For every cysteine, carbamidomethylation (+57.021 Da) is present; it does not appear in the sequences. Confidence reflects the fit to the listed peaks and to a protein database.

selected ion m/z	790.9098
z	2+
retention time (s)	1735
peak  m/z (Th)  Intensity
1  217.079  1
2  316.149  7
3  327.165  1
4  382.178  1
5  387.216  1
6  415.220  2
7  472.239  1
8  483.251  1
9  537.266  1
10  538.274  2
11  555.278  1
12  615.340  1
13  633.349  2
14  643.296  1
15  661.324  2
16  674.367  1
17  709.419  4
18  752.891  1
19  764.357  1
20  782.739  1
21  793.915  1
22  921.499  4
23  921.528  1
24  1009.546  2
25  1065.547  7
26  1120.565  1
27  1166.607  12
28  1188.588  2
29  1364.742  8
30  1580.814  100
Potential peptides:
1. SEVVTGSPDKSTFVK 0.99
Backbone bonds with an ion: 7 of 14 | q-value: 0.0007 | Source protein: SusC-like TonB-dependent receptor (Fjoh_0403, A5FMY7) | Location: 265-279 | Specificity: one end was not made by the enzyme | Residues whose order the peaks leave open: S1-E2, G6-S7, P8-D9, K10-T12, F13-K15
Peak labels: 1580.814 = p, 1166.607 = y11, 1364.742 = y13, 316.149 = b3, 1065.547 = y10, 921.499 = y8, 709.419 = y6, 415.220 = b4, 1188.588 = b12, 633.349 = y12++, 217.079 = b2, 555.278 = b6-H2O, 674.367 = y13-NH3++

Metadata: This sample is of Flavobacterium johnsoniae origin. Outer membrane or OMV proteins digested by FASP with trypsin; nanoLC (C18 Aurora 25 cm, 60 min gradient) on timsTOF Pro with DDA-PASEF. Sample conditions: medium: CYE medium. Proteins were proteolysed with trypsin. Run on timsTOF Pro.